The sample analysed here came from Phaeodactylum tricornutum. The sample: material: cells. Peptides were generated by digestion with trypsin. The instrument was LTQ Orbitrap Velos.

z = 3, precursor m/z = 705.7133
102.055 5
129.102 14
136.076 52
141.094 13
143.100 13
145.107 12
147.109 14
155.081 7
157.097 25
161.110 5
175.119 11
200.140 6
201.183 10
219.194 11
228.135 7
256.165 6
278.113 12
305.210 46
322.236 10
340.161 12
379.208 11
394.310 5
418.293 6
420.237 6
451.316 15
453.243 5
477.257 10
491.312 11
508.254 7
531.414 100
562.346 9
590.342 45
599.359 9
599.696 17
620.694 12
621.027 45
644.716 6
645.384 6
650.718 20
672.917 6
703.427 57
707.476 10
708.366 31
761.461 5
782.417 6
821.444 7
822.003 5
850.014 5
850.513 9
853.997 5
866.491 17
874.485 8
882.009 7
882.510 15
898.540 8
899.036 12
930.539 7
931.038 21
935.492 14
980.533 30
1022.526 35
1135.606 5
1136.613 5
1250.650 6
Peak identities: 175.119 y_1 | 379.208 y_3 | 508.254 y_4 | 708.366 y_6 | 821.444 y_7 | 935.492 y_8 | 1022.526 y_9 | 1135.606 y_10 | 420.237 b_1 | 477.257 b_2 | 590.342 b_3 | 703.427 b_4 | 866.491 b_5 | 980.533 b_6 | 562.346 a_3 | 102.055 immonium E | 136.076 immonium Y | 305.210 whole tag | 1136.613 y_10 M+1
Proposed peptide: (itraq8)-DGLIYNISNLSLEGFR - 99%
Calculated monoisotopic mass: 2114.1315 Da; Error: -6.3 ppm; Bonds covered: 13 of 15; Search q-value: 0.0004